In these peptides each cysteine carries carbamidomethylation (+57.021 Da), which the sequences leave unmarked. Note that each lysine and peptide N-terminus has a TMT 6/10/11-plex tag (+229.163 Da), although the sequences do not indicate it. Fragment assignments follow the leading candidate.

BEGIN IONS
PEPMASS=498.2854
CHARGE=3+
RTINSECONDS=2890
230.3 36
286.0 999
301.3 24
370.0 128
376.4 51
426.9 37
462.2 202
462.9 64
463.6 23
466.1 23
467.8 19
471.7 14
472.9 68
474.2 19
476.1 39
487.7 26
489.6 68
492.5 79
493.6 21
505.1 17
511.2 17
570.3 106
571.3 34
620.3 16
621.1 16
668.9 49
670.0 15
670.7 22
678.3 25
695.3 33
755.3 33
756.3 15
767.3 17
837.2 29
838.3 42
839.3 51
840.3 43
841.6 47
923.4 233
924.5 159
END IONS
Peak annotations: 376.4 is y1 +K, 570.3 is y3 +PP, 286.0 is y3++, 370.0 is y5++ +PA, 755.3 is b5, 923.4 is b7 +PA, 462.2 is b7++, 571.3 is y3 isotope, 756.3 is b5 isotope, 924.5 is b7 isotope
Proposed peptides:
  SPEPDPAPPK - 99%
PTMs: only the fixed ones | Theoretical neutral mass: 1491.8339 Da | Precursor mass error: +0.3 ppm | Share of listed intensity explained: 66% | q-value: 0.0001 | Observed mass: 1491.834 Da | Order taken from the database: S1-D5, P6-A7

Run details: Organism(s): Mus musculus. The protein sample was treated with trypsin for digestion. The peptide ions were fragmented by CID. Fragment m/z values are accurate only to about 0.5.